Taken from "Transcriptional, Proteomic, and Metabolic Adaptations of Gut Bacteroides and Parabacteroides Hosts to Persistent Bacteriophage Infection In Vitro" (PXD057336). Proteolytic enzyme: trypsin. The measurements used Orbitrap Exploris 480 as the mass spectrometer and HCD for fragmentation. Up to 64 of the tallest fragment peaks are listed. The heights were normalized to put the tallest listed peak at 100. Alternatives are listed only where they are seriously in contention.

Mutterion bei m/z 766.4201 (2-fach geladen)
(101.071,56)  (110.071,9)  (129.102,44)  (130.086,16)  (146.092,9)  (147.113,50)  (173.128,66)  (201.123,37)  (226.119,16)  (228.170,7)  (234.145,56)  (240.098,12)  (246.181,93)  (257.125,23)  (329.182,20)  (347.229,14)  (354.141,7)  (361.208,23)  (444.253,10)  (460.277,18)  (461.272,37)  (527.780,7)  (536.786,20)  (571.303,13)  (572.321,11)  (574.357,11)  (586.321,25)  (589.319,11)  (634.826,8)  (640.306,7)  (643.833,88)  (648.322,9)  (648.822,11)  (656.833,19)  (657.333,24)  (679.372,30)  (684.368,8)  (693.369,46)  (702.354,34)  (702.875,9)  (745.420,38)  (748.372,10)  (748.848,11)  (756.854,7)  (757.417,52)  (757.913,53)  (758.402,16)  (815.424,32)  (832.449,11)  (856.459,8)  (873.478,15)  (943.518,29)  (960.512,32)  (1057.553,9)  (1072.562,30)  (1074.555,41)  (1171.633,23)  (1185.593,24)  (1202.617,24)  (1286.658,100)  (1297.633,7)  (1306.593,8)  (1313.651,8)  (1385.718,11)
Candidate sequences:
- SLSREELKEVDVK (confidence 0.99)
Mods: none; Chemical formula: C65H114N18O24; Monoisotopic mass: 1530.8253 Da; Error: +0.2 ppm; Explained intensity: 57%; Residues whose order the peaks leave open: S1-L2, S3-R4, E5-L7
Interpreted peaks: y1 = 147.11 | y2 = 246.18 | y3 = 361.21 | y4 = 460.28 | y5 = 589.32 | b2 = 201.12 | b4 = 444.25 | b7 = 815.42 | b8 = 943.52 | b9 = 1072.56 | b9++ = 536.79 | b10 = 1171.63 | b10++ = 586.32 | b11 = 1286.66 | b11++ = 643.83 | b12 = 1385.72 | b12++ = 693.37 | y1-H2O = 129.10 | y1-NH3 = 130.09 | y2-H2O = 228.17 | y5-H2O = 571.30 | b9-H2O++ = 527.78 | b11-H2O++ = 634.83 | b12-H2O++ = 684.37 | a2 = 173.13 | p-H2O++ = 757.42 | p-NH3++ = 757.91
Probable second peptide in the scan: SLQQNSQGNINISK, 2+, precursor 765.90. Ions: y2 = 234.15 | b3 = 329.18 | y3 = 347.23 | y4 = 461.27 | y5 = 574.36 | y7 = 745.42 | y8 = 873.48 | y9 = 960.51 | y10 = 1074.56 | y11 = 1202.62